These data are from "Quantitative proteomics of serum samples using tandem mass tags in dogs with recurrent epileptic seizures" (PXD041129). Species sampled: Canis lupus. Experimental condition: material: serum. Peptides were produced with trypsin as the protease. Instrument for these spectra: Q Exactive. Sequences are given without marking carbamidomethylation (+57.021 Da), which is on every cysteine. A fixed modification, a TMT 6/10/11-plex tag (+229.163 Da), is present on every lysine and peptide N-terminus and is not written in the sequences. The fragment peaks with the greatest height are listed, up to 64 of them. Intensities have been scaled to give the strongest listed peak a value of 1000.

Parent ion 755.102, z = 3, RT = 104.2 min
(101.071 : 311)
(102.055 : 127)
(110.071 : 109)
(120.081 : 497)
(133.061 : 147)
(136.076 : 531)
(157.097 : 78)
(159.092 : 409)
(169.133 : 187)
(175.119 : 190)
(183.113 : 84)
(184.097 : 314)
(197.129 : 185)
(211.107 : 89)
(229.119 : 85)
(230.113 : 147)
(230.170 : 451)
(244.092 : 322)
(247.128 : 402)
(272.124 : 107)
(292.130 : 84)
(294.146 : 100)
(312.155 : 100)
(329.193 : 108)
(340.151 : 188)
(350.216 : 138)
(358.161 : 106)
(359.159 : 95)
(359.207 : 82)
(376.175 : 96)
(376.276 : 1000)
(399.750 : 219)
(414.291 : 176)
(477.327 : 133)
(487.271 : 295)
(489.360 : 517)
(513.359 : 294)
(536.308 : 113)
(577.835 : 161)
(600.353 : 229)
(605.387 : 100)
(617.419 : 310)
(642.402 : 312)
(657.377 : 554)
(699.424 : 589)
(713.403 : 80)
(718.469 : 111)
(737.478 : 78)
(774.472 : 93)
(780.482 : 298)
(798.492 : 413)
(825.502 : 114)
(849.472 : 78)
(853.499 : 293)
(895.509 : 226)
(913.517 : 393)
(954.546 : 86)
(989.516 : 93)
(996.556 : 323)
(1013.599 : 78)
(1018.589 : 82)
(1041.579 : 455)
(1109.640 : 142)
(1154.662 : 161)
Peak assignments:
y1 +K 376.276
y2 +I 489.360
y3 +Q 617.419
y4 +Y 780.482
y5 +D 895.509
y6 +T 996.556
y7 +L 1109.640
b2 +AL 414.291
b3 +V 513.359
b4 +E 642.402
b5 +G 699.424
b6 +V 798.492
b7 +D 913.517
b8 +Q 1041.579
b9 +L 1154.662
int GV 157.097
int VE-H2O 211.107
int VE 229.119
int DQ 244.092
int GVD 272.124
int YQ 292.130
immonium Q 101.071
immonium E 102.055
immonium Y 136.076
intact tag 230.170
Suggested sequence: ALVEGVDQLLTDYQIK (high)
PTMs: only the fixed ones
Precursor neutral mass: 2262.284 Da
Order not fixed by the main ion series: A1-L2